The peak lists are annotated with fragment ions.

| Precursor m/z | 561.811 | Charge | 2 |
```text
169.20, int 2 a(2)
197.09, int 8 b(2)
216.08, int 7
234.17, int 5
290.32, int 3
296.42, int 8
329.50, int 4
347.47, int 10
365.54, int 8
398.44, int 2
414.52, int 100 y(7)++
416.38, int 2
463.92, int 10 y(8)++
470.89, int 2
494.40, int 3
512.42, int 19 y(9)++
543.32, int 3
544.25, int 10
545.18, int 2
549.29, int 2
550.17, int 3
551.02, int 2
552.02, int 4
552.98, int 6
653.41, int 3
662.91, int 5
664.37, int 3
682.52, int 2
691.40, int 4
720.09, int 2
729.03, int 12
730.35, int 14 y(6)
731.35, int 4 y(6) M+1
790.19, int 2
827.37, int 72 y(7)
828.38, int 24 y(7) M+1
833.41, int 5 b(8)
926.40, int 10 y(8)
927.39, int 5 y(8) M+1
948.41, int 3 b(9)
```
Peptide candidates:
1. VPVPPLTEDR (confident)
Elemental formula: C50H83N13O16; Calculated monoisotopic mass: 1121.6081 Da; Bonds covered: 6 of 9; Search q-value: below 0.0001; Measured neutral mass: 1121.607 Da; Residues the ladder does not order: P5-E8

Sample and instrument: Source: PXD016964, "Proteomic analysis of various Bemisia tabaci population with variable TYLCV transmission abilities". This one is from Bemisia tabaci. Experimental condition: material: whole adult insects; medium: cotton seedlings. The peptides come from proteins digested with trypsin. Analysis was carried out on LTQ Orbitrap Velos. The fragment scans are low resolution (about ±0.5 m/z).